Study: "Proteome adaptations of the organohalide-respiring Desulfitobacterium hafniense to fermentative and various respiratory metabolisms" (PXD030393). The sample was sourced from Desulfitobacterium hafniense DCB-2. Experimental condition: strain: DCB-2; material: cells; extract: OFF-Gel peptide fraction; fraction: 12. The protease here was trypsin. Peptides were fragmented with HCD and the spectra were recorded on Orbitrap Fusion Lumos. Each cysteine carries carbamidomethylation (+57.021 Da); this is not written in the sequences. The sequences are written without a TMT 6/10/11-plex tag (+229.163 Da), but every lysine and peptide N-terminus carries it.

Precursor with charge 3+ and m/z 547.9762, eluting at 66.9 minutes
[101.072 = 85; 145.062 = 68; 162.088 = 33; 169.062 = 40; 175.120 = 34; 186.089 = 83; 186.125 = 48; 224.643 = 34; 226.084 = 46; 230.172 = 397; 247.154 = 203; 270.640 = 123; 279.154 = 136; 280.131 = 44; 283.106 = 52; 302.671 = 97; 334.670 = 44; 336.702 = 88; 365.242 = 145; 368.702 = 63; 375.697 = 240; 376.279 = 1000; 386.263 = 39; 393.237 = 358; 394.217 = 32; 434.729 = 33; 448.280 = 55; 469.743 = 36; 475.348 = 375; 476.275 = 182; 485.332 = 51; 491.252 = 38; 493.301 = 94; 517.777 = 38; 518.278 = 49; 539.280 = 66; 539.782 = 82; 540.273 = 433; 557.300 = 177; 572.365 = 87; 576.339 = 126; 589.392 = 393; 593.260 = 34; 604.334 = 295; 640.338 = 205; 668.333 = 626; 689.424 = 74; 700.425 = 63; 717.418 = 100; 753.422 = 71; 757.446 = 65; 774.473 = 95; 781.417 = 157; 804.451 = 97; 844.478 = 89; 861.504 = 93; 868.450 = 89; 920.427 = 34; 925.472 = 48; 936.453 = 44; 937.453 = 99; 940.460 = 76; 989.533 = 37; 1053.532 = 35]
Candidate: YM[Oxidation]QLSGQNVK
Certainty: 99%
Modifications: oxidation on M2; Elemental formula: C66[13C]8H122N16[15N]2O21S; Theoretical neutral mass: 1640.8962 Da; Precursor mass error: +6.4 ppm; Share of listed intensity explained: 69%; Organism: Desulfitobacterium hafniense; Order taken from the database: none
Annotated peaks: {"y1": 376.279, "b3": 668.333, "b2": 540.273, "cleaved tag": 230.172, "y3": 589.392, "y2": 475.348, "b1": 393.237, "b3-CH4SO": 604.334, "a3": 640.338, "b2-CH4SO": 476.275, "b4": 781.417, "a1": 365.242, "b4-CH4SO": 717.418, "b5-CH4SO": 804.451, "y5": 774.473, "y6": 861.504, "b5": 868.450, "y6-NH3": 844.478, "y3-NH3": 572.365, "immonium Q": 101.072, "internal GQ": 186.089, "a4": 753.422, "internal SG": 145.062, "y5-NH3": 757.446, "y4-NH3": 700.425, "b6": 925.472, "b7-CH4SO": 989.533, "b7": 1053.532}